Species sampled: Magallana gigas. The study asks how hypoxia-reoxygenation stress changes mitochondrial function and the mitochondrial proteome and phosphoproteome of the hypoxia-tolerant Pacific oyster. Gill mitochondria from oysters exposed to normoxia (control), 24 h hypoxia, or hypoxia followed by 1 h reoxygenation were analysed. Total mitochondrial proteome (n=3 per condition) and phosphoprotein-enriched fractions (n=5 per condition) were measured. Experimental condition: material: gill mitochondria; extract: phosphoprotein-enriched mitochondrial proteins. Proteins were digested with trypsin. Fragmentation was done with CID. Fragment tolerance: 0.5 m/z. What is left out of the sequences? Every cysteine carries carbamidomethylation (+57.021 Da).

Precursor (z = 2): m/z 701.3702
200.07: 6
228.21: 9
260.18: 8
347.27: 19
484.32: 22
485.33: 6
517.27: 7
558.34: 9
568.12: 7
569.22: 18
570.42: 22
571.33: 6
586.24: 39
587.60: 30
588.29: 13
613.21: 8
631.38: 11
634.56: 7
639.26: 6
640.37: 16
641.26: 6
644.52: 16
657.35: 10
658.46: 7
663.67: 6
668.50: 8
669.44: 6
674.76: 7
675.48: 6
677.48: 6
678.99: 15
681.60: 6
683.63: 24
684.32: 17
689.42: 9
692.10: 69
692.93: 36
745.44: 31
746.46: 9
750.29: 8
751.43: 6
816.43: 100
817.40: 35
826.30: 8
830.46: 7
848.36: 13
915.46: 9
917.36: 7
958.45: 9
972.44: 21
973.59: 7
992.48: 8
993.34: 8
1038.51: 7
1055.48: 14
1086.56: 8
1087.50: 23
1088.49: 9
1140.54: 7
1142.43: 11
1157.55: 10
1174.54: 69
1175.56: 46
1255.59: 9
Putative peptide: NISDGVANNGLSLK, high
Chemical formula: C58H100N18O22; Cleavages seen: 12 of 13; Observed mass: 1400.726 Da; Residues whose order the peaks leave open: G10-L11
Ions assigned:
mz,ion
200.07,a(2)+
228.21,b(2)+
260.18,y(2)+
347.27,y(3)+
517.27,y(5)+
558.34,a(6)+
568.12,b(6)-H2O+
569.22,b(6)-NH3+
586.24,b(6)+
588.29,y(12)++
631.38,y(6)+
639.26,b(7)-H2O+
644.52,y(13)++
657.35,b(7)+
692.10,p-H2O++
745.44,y(7)+
746.46,y(7)+ M+1
816.43,y(8)+
817.40,y(8)+ M+1
915.46,y(9)+
972.44,y(10)+
973.59,y(10)+ M+1
1038.51,b(11)-NH3+
1055.48,b(11)+
1087.50,y(11)+
1088.49,y(11)+ M+1
1142.43,b(12)+
1157.55,y(12)-NH3+
1174.54,y(12)+
1175.56,y(12)+ M+1
1255.59,b(13)+